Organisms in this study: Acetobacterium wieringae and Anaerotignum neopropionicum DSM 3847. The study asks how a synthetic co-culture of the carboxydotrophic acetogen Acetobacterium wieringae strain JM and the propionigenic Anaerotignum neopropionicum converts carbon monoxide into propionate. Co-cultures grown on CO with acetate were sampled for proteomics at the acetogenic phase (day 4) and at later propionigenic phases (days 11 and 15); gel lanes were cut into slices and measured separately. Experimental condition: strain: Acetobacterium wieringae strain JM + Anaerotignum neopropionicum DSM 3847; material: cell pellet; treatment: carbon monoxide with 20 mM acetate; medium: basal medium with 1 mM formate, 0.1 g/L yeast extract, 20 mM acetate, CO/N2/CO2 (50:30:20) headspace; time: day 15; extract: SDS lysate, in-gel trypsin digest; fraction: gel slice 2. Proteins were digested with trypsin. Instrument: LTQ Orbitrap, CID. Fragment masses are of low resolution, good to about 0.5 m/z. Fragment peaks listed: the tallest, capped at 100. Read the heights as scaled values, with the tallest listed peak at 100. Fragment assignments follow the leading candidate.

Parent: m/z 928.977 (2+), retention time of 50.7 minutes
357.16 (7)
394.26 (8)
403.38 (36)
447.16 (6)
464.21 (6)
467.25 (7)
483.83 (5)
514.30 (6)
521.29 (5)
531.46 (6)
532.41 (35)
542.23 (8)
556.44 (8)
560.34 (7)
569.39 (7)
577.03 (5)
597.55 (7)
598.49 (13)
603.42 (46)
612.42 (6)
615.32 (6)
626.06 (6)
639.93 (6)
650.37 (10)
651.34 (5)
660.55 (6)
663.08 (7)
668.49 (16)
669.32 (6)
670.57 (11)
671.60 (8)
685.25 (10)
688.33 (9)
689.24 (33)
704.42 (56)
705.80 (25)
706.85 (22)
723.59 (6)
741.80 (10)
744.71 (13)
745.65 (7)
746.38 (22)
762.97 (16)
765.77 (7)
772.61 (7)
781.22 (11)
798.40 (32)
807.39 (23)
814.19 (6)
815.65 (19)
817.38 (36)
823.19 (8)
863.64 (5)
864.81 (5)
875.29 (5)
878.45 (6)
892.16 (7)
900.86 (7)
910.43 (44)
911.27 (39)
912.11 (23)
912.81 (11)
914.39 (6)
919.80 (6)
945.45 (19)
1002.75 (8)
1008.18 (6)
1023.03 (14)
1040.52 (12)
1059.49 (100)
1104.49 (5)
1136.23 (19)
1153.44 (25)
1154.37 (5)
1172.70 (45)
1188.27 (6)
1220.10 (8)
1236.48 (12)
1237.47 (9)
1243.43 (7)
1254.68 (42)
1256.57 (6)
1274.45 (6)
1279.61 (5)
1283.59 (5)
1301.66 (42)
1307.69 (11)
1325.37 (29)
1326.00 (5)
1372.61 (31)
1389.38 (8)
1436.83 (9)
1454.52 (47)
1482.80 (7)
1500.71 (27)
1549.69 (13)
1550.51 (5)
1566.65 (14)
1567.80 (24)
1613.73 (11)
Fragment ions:
y3 403.38
y4 532.41
y5 603.42
y6 704.42
y7 817.38
y8 945.45
y9 1059.49
y10 1172.70
y11 1301.66
y12 1372.61
y13 1500.71
y14 1613.73
y14^2 807.39
b3 357.16
b5 556.44
b6 685.25
b7 798.40
b9 1040.52
b10 1153.44
b11 1254.68
b13 1454.52
b14 1567.80
y4-H2O 514.30
y11-H2O 1283.59
y13-H2O 1482.80
b4-H2O 467.25
b7-NH3 781.22
b11-H2O 1236.48
b12-H2O 1307.69
b13-H2O 1436.83
b14-H2O 1549.69
b10 13C 1154.37
b11-H2O 13C 1237.47
b14-H2O 13C 1550.51
Peptide: NEIQAEINQLTAEIDR (firm, 99%)
Formula: C77H129N23O30
Intensity explained: 54%
Backbone bonds with an ion: 13 of 15
Order not fixed by the main ion series: N1-E2, D15-R16